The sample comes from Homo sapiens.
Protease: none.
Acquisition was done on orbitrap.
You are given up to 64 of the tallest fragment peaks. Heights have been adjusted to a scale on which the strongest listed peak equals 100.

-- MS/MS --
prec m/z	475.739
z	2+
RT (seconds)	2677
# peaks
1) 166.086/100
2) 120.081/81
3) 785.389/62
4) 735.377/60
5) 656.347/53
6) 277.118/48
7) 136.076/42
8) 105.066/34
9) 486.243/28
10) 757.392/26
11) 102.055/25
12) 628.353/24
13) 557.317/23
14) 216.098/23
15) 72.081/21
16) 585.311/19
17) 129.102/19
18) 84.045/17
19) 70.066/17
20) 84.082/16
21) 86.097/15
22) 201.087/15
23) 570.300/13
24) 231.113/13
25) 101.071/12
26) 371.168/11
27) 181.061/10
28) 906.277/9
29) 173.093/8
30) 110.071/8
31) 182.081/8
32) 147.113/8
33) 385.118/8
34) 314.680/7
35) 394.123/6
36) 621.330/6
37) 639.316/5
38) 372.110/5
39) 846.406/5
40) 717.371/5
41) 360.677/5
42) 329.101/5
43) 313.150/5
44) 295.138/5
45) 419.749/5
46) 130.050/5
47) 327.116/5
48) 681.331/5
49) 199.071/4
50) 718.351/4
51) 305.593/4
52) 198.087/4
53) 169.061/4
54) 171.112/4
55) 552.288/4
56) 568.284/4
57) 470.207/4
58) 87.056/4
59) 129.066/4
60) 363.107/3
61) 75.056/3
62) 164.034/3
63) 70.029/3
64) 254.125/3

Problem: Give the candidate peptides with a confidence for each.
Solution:
1. SQNRVAEF (prob. 99%)

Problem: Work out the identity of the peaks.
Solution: 166.09 = y1, 120.08 = immonium F, 785.39 = b7, 735.38 = y6, 656.35 = b6, 277.12 = y2-H2O, 486.24 = b4, 757.39 = a7, 102.06 = immonium E, 628.35 = a6, 557.32 = a5, 216.10 = b2, 72.08 = immonium V, 585.31 = b5, 84.05 = immonium E-H2O, 201.09 = internal AE, 101.07 = immonium Q, 173.09 = internal AE-CO, 621.33 = y5, 639.32 = b6-NH3, 846.41 = y7-NH3, 717.37 = y6-H2O, 199.07 = b2-NH3, 718.35 = y6-NH3, 198.09 = b2-H2O, 171.11 = internal VA, 568.28 = b5-NH3, 87.06 = immonium N

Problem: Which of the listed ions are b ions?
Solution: b2, b4, b5, b6 and b7.